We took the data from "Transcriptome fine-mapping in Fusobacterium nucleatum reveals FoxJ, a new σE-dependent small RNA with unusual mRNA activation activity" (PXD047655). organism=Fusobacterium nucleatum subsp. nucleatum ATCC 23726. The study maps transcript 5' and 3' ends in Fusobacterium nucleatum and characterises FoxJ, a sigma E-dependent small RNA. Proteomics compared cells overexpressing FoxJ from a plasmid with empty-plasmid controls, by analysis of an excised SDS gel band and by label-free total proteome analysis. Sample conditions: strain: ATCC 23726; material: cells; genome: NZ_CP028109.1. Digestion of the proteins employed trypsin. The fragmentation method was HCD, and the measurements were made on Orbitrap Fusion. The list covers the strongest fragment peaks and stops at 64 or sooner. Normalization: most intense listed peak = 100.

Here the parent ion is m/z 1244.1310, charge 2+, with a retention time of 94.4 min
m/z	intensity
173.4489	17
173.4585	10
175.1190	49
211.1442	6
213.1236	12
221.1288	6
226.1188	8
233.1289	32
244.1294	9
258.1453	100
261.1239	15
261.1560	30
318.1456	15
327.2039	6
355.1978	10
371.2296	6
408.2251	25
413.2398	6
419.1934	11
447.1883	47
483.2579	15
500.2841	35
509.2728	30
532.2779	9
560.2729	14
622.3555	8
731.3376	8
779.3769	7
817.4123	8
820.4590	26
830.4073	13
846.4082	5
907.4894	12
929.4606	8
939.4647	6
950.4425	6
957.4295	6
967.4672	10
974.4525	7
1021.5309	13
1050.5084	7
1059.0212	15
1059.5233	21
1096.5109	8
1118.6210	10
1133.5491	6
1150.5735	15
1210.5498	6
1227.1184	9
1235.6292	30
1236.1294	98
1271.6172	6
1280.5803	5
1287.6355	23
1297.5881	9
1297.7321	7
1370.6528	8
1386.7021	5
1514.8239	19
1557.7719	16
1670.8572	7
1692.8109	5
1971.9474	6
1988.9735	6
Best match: SGLLPYGEIGNVHENSPTLTFNK
Confidence in the match: 99%
Could also be: none
Modifications: none | Intensity explained: 49% | Bonds covered: 14 of 22 | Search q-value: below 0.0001 | From protein: Phosphoribosylformylglycinamidine synthase (purL, D5RA32) | Residues: 1099-1121 | Measured neutral mass: 2486.247 Da
Peak identities:
244.1294 y2-NH3
258.1453 b3
261.1560 y2
318.1456 PYG internal
371.2296 b4
408.2251 y3
413.2398 PTLT internal
447.1883 PYGE internal
509.2728 y4
560.2729 PYGEI internal
622.3555 y5
817.4123 b8
820.4590 y7
907.4894 y8
1021.5309 y9
1050.5084 y19-NH3^2
1059.0212 y19^2
1059.5233 y19^2 isotope
1133.5491 y10-NH3
1150.5735 y10
1235.6292 prec-NH3^2
1287.6355 y11
1386.7021 y12
1557.7719 y14
1670.8572 y15
Apparently also in the isolation window: QAGASVGC[Carbamidomethyl]SRPVAETLQYLPLDR (2+, m/z 1244.64): y1 175.1190, y4 500.2841, b10 974.4525, y9 1118.6210, b14 1370.6528, y13 1514.8239